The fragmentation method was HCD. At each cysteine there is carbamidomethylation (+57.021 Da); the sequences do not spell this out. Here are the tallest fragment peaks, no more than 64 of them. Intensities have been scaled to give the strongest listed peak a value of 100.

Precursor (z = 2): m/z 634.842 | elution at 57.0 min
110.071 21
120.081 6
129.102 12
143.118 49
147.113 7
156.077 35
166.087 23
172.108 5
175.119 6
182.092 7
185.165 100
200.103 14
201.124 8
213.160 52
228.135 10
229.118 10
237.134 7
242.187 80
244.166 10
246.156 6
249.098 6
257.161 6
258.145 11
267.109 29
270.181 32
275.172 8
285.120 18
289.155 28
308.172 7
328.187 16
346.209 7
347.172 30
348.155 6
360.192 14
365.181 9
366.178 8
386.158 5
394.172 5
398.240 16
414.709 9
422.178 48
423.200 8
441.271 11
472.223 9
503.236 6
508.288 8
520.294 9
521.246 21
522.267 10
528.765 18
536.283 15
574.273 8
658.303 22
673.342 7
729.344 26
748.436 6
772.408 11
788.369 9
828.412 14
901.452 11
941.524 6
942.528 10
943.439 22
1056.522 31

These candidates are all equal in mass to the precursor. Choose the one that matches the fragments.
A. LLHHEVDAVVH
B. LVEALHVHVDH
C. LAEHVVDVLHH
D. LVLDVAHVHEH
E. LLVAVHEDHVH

D
Number of matched b and y ions: 1 for A, 4 for B, 2 for C, 15 for D and 3 for E.

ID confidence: 0.99
Peak assignments: 185.165: a2+, 213.160: b2+, 422.178: y3+, 156.077: y1+, 1056.522: y9+, 267.109: y2-H2O+, 729.344: y6+, 943.439: y8+, 658.303: y5+, 110.071: H immonium, 521.246: y4+, 285.120: y2+, 528.765: y9++, 328.187: internal-VLD, 828.412: y7+, 441.271: b4+, 229.118: internal-LD, 414.709: y7++, 472.223: y8++, 423.200: internal-DVAH, 366.178: internal-VHE, 201.124: internal-LD-CO, 308.172: internal-VAH, 237.134: internal-HV, 748.436: b7+, 503.236: y4-H2O+